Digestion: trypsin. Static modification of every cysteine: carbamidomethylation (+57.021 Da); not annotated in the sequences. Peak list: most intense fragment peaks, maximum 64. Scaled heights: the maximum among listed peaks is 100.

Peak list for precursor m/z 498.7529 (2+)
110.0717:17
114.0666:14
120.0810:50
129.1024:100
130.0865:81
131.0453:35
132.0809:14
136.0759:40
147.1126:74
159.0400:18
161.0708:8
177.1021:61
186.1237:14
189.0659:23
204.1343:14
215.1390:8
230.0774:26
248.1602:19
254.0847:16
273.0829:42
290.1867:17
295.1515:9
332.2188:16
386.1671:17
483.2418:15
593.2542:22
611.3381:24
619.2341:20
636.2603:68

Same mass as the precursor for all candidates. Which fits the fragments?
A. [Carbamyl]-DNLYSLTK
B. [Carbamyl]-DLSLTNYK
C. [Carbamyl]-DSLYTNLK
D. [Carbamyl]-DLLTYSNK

A
The b and y ion matches total 7 for A, 2 for B, 2 for C and 2 for D.

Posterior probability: 0.90
Ions assigned: y1-H2O 129.10, y1-NH3 130.09, a1 131.05, Imm-Y 136.08, y1 147.11, b1 159.04, LT internal 215.14, y2 248.16, b2 273.08, b3 386.17, y5 611.34, b5-NH3 619.23, b5 636.26